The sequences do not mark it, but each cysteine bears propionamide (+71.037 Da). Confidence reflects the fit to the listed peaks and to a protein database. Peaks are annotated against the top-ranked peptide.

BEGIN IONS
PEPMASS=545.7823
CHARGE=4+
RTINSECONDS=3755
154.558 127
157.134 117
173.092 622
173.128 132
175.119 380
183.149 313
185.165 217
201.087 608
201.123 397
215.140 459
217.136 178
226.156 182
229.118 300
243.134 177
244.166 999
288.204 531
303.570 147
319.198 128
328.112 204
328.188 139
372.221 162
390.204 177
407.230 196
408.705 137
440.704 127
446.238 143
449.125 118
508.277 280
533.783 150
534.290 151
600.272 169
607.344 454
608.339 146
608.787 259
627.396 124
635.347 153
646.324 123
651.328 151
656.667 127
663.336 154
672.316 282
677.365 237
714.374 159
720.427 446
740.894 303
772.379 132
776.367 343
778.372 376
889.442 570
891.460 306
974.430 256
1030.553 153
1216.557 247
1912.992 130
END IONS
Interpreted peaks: a2 at 215.140, y2-H2O at 226.156, b2 at 243.134, y2 at 244.166, PDD internal at 328.112, y3-NH3 at 390.204, y3 at 407.230, y4 at 508.277, b10-NH3²⁺ at 600.272, y5 at 607.344, b10²⁺ at 608.787, b5 at 646.324, y6 at 720.427, b13-H2O²⁺ at 778.372, b7 at 889.442, b10 at 1216.557
Potential peptides:
1. IEQFQSRPDDIMIVTYPK - 99%
Modifications: none
Chemical formula: C98H154N24O30S
Mass error: +0.8 ppm
Matched intensity: 39%
Cleavages seen: 9 of 17
Protein match: Sulfotransferase 1B1 (SULT1B1, Q3T0Y3)
Protein positions: 31-48
Organism: Bos taurus
Observed mass: 2179.100 Da
Order taken from the database: I1-E2, Q3-Q5, S6-R7, P8-D10, I11-M12, P17-K18

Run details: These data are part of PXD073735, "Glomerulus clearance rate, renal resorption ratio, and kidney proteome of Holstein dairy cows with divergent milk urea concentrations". Sample: Bos taurus. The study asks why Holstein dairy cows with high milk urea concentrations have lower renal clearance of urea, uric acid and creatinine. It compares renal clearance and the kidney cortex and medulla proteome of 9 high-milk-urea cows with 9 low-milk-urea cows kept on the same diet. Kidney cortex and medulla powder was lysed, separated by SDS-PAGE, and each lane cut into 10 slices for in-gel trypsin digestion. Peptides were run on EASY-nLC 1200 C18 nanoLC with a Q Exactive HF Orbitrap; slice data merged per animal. Sample details: strain: German Holstein; material: kidney cortex and medulla; medium: total mixed ration, 15% crude protein. Enzyme used for proteolysis: trypsin. Acquisition was done on Q Exactive HF.